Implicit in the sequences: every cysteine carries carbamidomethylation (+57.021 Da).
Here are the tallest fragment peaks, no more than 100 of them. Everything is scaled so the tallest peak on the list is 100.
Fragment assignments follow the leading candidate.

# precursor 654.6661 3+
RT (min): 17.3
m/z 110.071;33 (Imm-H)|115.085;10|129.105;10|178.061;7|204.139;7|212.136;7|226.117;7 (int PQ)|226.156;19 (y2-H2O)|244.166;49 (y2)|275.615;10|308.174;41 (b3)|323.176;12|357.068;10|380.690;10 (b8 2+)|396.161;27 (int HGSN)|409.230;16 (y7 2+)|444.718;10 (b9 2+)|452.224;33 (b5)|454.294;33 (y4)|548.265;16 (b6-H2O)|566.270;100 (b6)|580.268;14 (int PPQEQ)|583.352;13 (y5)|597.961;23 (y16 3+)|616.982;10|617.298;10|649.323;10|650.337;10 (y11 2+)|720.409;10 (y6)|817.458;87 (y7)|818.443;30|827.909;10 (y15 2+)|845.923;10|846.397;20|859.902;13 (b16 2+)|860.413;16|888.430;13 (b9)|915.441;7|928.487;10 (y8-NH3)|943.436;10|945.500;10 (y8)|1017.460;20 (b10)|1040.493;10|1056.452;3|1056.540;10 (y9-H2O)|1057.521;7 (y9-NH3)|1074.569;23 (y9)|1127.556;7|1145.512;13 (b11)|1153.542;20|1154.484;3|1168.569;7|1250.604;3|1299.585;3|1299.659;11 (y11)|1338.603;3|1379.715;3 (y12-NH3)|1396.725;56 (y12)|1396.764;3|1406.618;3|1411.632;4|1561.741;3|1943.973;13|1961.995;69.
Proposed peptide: LGHGSNPPQEQPHEPLPK (prob. 0.99)
Modified residues: none
Molecular formula: C86H132N26O27
Theoretical neutral mass: 1960.9755 Da
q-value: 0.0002
Protein's organism: Cicer arietinum

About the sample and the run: Source species: Cicer arietinum. Sample details: material: seed; extract: TiO2 phosphopeptide enrichment. enzyme=trypsin. Acquired on TripleTOF 6600.